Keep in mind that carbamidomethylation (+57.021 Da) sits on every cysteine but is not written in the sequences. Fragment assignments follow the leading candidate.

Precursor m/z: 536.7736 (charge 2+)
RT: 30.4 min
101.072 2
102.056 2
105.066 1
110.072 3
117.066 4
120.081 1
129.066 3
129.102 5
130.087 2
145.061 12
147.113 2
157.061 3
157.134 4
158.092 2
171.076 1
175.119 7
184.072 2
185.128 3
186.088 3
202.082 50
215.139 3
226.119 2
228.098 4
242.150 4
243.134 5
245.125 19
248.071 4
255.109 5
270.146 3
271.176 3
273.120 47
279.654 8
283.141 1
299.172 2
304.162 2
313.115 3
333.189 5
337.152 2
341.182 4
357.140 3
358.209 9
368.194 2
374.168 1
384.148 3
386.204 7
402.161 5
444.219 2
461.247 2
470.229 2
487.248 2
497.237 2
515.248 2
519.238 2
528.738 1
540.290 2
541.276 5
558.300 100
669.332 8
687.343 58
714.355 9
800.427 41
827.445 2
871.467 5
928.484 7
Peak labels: y1 +R at 175.119, y3 +GT at 333.189, y4 +Q at 461.247, y5 +P at 558.300, y5++ at 279.654, y6 +E at 687.343, y7 +I at 800.427, y8 +A at 871.467, y9 +G at 928.484, b2 +SG at 145.061, b3 +G at 202.082, b4 +A at 273.120, b5 +I at 386.204, b6 +E at 515.248, y1-NH3 at 158.092, y4-NH3 at 444.219, y5-H2O at 540.290, y5-NH3 at 541.276, y6-H2O at 669.332, b3-H2O at 184.072, b4-H2O at 255.109, b5-H2O at 368.194, b6-H2O at 497.237, a2 at 117.066, a4 at 245.125, a5 at 358.209, a6 at 487.248, int(GA) at 129.066, int(AI-CO) at 157.134, int(AI) at 185.128, int(QG) at 186.088, int(IE-CO) at 215.139, int(PQ) at 226.119, int(GAI) at 242.150, int(IE) at 243.134, int(PQG) at 283.141, int(GGAI) at 299.172, imm. Q at 101.072, imm. E at 102.056
Peptide: SGGAIEPQGTR
How sure: firm
Calculated monoisotopic mass: 1071.5309 Da; Bonds covered: 8 of 10; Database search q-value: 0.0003; Precursor neutral mass: 1071.533 Da; Order taken from the database: S1-G2, G9-T10

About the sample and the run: Recorded for this sample: organism: Gallus gallus; fraction: high-pH fraction 7. Peptides were produced with trypsin as the protease. The fragmentation method was HCD, and the measurements were made on Q Exactive.